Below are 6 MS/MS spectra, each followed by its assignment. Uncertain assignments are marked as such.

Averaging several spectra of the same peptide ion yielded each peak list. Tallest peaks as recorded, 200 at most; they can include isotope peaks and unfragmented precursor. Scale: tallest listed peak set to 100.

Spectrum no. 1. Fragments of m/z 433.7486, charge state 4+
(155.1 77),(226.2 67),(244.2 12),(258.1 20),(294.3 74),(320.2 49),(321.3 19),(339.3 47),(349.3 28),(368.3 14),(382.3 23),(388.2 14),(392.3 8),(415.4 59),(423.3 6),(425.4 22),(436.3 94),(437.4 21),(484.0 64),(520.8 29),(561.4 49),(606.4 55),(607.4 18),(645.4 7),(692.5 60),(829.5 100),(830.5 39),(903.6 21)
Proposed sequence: NKPIILSHHMLPGFK
Posterior probability: 90%
Annotation: b2-NH3 = 226.2, y2 = 294.3, y7++ = 415.4, a4 = 425.4, b4-NH3 = 436.3, b4-NH3 13C = 437.4, y8++ = 484.0, b9++ = 520.8, y5 = 561.4, y6 = 692.5, y7 = 829.5, y7 13C = 830.5, b8 = 903.6

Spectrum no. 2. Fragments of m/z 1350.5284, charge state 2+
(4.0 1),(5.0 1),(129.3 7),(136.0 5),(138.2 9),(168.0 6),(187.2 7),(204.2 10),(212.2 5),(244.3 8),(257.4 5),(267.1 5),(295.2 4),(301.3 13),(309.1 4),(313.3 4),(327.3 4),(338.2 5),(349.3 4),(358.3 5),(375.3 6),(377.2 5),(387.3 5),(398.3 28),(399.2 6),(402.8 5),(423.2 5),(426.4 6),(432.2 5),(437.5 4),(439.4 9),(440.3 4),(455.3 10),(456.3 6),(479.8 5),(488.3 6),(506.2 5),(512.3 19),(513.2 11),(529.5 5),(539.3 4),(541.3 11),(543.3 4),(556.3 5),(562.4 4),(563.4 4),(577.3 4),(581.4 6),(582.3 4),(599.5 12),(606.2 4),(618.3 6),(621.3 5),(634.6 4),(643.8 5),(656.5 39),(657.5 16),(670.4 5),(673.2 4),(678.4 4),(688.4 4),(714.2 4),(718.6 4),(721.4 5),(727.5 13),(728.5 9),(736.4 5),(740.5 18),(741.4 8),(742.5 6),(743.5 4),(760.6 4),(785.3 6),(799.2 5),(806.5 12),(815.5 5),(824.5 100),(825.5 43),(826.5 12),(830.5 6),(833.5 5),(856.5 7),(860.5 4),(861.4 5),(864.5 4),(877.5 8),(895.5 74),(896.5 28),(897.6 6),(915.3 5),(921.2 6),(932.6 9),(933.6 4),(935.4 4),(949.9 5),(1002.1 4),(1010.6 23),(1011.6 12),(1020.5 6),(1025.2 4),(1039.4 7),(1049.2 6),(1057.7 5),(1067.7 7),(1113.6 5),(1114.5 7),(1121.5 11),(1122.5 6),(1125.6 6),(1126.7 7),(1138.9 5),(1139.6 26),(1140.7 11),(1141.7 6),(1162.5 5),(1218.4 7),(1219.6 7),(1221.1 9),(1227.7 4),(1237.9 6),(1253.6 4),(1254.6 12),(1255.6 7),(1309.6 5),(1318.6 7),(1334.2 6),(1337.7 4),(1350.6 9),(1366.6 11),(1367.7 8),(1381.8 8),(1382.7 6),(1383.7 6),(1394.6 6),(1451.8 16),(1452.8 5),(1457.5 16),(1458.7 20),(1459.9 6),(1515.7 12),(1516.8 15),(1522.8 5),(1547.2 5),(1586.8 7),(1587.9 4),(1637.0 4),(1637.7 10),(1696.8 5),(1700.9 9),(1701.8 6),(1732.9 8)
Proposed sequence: MYQ[Deamidated]GAGEDM[Oxidation]GGAGGM[Oxidation]DEDAPAGSGGPGPK
Posterior probability: 70%
Other contenders: M[Oxidation]YQ[Deamidated]GAGEDMGGAGGM[Oxidation]DEDAPAGSGGPGPK (prob. 30%)
The fragments leave the site open.
Annotation (first sequence): y1-H2O = 129.3, y2 = 244.3, b2 = 295.2, y3 = 301.3, y4 = 398.3, y4 13C = 399.2, y5 = 455.3, y6 = 512.3, y7 = 599.5, y8 = 656.5, y8 13C = 657.5, y9 = 727.5, y10-H2O = 806.5, y10 = 824.5, y10 13C = 825.5, y11-H2O = 877.5, y11 = 895.5, y11 13C = 896.5, y12 = 1010.6, y12 13C = 1011.6, b10-H2O = 1039.4, b11 = 1114.5, y13 = 1139.6, y13 13C = 1140.7, y14 = 1254.6, y14 13C = 1255.6, y16 = 1458.7, y16 13C = 1459.9, y17 = 1515.7, y18 = 1586.8, y18 13C = 1587.9, y20 = 1700.9, y20 13C = 1701.8

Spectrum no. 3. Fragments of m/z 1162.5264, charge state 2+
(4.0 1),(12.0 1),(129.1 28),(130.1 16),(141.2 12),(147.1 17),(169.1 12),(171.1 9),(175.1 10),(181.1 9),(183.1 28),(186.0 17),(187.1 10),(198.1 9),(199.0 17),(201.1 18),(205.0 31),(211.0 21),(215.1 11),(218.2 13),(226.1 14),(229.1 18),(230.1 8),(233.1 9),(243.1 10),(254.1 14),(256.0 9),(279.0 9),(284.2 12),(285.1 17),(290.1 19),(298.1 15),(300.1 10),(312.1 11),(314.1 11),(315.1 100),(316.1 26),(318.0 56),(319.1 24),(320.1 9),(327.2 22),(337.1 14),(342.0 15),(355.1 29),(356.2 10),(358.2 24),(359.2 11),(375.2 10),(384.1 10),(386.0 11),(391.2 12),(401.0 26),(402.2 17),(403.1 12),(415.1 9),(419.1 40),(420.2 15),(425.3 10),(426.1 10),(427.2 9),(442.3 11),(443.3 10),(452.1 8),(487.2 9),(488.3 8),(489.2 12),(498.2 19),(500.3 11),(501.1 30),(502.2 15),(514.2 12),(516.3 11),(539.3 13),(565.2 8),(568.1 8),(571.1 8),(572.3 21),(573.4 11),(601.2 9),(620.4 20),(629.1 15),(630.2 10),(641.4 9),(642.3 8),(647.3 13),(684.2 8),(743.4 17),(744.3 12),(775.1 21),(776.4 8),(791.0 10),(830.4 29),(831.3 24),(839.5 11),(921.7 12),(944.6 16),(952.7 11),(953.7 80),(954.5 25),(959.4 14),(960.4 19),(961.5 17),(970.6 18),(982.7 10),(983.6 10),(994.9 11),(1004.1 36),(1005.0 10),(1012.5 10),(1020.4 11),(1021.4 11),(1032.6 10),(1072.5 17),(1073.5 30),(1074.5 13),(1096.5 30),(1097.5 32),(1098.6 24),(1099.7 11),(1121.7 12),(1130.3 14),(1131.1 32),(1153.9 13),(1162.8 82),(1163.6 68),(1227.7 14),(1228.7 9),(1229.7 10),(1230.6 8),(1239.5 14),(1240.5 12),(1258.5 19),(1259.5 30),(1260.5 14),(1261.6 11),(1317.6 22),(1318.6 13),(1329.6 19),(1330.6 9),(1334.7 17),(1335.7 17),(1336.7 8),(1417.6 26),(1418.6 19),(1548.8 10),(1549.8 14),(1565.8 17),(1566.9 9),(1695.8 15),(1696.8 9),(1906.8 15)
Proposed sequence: M[Oxidation]GITPIMM[Oxidation]SAGELESGN[Deamidated]AGEPAK
Posterior probability: 80%
Other contenders: M[Oxidation]GITPIM[Oxidation]MSAGELESGN[Deamidated]AGEPAK (prob. 15%)
The fragments leave the site open.
Annotation (first sequence): y1 = 147.1, y2-NH3 = 201.1, b2 = 205.0, y2 = 218.2, a3 = 290.1, b3-H2O = 300.1, y3 = 315.1, b3 = 318.0, a4 = 391.2, b4 = 419.1, b4 13C = 420.2, b5-H2O = 498.2, y5 = 501.1, b5 = 516.3, y6 = 572.3, y8 = 744.3, y9 = 831.3, y19++ = 953.7, y10 = 960.4, y20++ = 1004.1, y11 = 1073.5, y11 13C = 1074.5, y13 = 1259.5, y13 13C = 1260.5, y14 = 1330.6, y15 = 1417.6, y15 13C = 1418.6, y17 = 1695.8, y17 13C = 1696.8

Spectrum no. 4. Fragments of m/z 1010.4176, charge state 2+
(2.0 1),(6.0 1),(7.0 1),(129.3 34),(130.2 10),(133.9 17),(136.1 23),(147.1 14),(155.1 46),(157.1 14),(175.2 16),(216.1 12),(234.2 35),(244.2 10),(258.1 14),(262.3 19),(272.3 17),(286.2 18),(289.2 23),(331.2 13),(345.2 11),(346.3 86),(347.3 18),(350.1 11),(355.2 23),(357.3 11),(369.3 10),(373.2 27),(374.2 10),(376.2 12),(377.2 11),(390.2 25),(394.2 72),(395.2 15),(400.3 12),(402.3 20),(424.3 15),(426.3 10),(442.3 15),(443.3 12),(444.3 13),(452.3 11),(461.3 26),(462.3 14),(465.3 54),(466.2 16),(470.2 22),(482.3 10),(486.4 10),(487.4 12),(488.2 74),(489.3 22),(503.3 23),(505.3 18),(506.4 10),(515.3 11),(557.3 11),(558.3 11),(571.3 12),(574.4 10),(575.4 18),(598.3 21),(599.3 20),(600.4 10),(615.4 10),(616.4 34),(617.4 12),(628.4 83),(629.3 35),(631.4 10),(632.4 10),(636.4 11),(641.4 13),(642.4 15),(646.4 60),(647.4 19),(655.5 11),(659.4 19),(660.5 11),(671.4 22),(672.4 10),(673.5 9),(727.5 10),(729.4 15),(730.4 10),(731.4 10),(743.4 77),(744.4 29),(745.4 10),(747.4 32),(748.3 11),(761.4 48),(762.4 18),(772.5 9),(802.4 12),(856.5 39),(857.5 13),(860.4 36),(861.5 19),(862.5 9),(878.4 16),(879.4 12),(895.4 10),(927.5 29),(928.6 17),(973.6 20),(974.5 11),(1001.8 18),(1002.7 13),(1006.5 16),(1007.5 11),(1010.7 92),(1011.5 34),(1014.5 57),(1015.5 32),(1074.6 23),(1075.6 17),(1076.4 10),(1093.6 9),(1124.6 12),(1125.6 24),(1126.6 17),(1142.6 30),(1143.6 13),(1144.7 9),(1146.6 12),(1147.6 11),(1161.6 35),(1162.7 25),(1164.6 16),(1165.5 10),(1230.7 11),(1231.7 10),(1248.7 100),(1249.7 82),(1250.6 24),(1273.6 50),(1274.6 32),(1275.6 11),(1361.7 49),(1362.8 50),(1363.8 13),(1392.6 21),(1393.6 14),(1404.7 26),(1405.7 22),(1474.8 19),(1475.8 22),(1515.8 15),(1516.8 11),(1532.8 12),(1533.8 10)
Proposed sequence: PGMSDQMMQSAIDYAC[Carbamidomethyl]SK
Posterior probability: 99%
Annotation: imm(Y) = 136.1, y1 = 147.1, b2 = 155.1, y2 = 234.2, a3 = 258.1, b3 = 286.2, a4 = 345.2, b4-H2O = 355.2, b4 = 373.2, y3-H2O = 376.2, y3 = 394.2, y3 13C = 395.2, y4 = 465.3, y4 13C = 466.2, b5-H2O = 470.2, b5 = 488.2, b5 13C = 489.3, b6-H2O = 598.3, b6 = 616.4, b6 13C = 617.4, y5 = 628.4, y5 13C = 629.3, b7-H2O = 729.4, y6 = 743.4, y6 13C = 744.4, b7 = 747.4, b7 13C = 748.3, y7 = 856.5, y7 13C = 857.5, b8-H2O = 860.4, b8-H2O 13C = 861.5, b8 = 878.4, y8 = 927.5, y8 13C = 928.6, b9 = 1006.5, b9 13C = 1007.5, y9 = 1014.5, y9 13C = 1015.5, b10 = 1093.6, y10 = 1142.6, y10 13C = 1143.6, b11 = 1164.6, b11 13C = 1165.5, y11 = 1273.6, y11 13C = 1274.6, b13 = 1392.6, b13 13C = 1393.6, y12 = 1404.7, y12 13C = 1405.7, y13 = 1532.8, y13 13C = 1533.8

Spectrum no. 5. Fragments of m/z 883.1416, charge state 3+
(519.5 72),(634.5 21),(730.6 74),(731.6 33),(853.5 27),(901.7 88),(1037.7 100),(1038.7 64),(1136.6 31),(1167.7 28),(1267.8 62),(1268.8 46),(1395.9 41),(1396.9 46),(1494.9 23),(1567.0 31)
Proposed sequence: QYHNVNINVAVQTEHGLFVPVIR
Posterior probability: 60%
Annotation: y9++ = 519.5, y11++ = 634.5, y6 = 730.6, y6 13C = 731.6, y9 = 1037.7, y9 13C = 1038.7, b10-NH3 = 1136.6, y11 = 1267.8, y11 13C = 1268.8, y12 = 1395.9, y13 = 1494.9

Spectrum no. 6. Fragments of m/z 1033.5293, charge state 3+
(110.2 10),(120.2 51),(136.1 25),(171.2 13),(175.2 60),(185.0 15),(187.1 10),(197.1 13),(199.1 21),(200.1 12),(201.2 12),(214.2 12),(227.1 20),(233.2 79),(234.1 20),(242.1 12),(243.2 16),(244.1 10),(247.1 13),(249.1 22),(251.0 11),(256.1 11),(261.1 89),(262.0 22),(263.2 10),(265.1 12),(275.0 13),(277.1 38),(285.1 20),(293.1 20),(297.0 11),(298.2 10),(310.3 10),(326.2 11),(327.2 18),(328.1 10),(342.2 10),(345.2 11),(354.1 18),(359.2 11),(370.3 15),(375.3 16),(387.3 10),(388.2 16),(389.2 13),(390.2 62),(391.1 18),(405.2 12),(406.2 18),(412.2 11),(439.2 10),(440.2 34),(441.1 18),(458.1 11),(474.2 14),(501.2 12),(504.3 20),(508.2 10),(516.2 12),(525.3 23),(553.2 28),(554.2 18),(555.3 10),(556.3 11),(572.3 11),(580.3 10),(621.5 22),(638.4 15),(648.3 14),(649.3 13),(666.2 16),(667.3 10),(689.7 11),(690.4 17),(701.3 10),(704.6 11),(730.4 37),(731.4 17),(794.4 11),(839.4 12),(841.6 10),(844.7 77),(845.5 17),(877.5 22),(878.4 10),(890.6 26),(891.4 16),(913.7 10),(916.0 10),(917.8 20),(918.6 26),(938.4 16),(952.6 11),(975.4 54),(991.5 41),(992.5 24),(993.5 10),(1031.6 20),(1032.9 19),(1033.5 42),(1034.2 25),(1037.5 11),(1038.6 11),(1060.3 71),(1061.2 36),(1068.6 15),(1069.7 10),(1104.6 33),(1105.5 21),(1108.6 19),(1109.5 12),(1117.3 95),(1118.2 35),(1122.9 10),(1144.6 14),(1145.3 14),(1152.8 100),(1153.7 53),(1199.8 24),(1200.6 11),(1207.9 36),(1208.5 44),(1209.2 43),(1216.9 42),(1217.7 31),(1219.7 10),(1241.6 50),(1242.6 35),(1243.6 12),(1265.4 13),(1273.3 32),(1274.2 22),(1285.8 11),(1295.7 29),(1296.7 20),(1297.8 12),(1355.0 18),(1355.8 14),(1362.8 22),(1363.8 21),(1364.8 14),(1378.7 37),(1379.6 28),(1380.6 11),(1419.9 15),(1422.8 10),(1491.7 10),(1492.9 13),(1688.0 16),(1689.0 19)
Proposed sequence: LFEYLQAN[Deamidated]GLNFPVIHHINFPETIDR
Posterior probability: 60%
Other contenders: LFEYLQANGLNFPVIHHIN[Deamidated]FPETIDR (prob. 25%); LFEYLQANGLN[Deamidated]FPVIHHINFPETIDR (prob. 10%)
The fragments leave the site open.
Annotation (first sequence): imm(F) = 120.2, imm(Y) = 136.1, y1 = 175.2, a2 = 233.2, b2 = 261.1, b3 = 390.2, b3 13C = 391.1, y4 = 504.3, b4 = 553.2, y10++ = 621.5, b5-H2O = 648.3, b5 = 666.2, y6 = 730.4, y6 13C = 731.4, b6 = 794.4, y14++ = 844.7, y7 = 877.5, y7 13C = 878.4, y16++ = 975.4, y8 = 991.5, y8 13C = 992.5, b9 = 1037.5, y18++ = 1060.3, y9 = 1104.6, y9 13C = 1105.5, y19++ = 1117.3, y20++ = 1152.8, y21++ = 1216.9, y10 = 1241.6, y10 13C = 1242.6, y22++ = 1273.3, y11 = 1378.7, y11 13C = 1379.6, y24++ = 1419.9, y12 = 1491.7, y14 = 1688.0, y14 13C = 1689.0

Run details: The sample was obtained from Zea mays. Fragmentation technique: HCD. Expect fragment mass errors of up to 0.5 m/z.